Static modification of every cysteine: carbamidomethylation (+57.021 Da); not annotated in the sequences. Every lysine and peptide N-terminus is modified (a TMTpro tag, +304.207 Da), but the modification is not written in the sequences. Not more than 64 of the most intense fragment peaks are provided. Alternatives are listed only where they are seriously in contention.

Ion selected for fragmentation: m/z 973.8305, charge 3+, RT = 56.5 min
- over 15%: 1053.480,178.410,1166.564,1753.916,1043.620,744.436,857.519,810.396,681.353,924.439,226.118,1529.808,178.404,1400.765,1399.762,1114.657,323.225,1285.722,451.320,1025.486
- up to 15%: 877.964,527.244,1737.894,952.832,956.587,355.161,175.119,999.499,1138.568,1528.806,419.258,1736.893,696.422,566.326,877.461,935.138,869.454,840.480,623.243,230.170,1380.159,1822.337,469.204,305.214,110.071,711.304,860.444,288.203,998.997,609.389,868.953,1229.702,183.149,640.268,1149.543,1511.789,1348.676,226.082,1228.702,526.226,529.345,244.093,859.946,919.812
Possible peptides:
- NFDENEIPQENGNASVISQQIIR: firm, 99%
Modified residues: only the fixed ones | Cleavages seen: 19 of 22 | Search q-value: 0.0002 | Protein: Vasculin (GPBP1, Q86WP2) | Location: 346-368 | Precursor neutral mass: 2918.470 Da
Assignments:
- 175.119: y1
- 226.082: EN-H2O internal
- 226.118: PQ internal
- 244.093: EN internal
- 288.203: y2
- 305.214: whole tag
- 355.161: PQE internal
- 419.258: b1
- 469.204: PQEN internal
- 526.226: PQENG internal
- 529.345: y4
- 566.326: b2
- 640.268: PQENGN internal
- 681.353: b3
- 744.436: y6
- 810.396: b4
- 857.519: y7
- 868.953: y16-NH3 2+
- 869.454: y16-NH3 2+ iso1
- 877.461: y16 2+
- 877.964: y16 2+ iso1
- 924.439: b5
- 956.587: y8
- 1025.486: a6
- 1043.620: y9
- 1053.480: b6
- 1114.657: y10
- 1138.568: a7
- 1149.543: b7-NH3
- 1166.564: b7
- 1228.702: y11
- 1229.702: y11 iso1
- 1285.722: y12
- 1399.762: y13
- 1400.765: y13 iso1
- 1511.789: y14-NH3
- 1528.806: y14
- 1736.893: y16-NH3
- 1737.894: y16-NH3 iso1
- 1753.916: y16

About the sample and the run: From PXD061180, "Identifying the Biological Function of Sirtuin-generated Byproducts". The material is from Homo sapiens. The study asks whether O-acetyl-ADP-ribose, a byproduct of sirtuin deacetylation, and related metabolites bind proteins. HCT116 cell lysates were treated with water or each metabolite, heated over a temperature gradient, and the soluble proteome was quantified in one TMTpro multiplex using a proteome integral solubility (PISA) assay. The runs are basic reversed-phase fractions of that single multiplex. Sample conditions: strain: HCT116; material: cell lysate; extract: soluble fraction after 48-58 °C heat gradient; multiplexed treatments: water control, O-acetyl-ADP-ribose, ADP-ribose, nicotinamide, NAD, AMP (1 mM each). Protease for the digest: trypsin. Mass spectrometer Orbitrap Fusion Lumos, fragmentation HCD.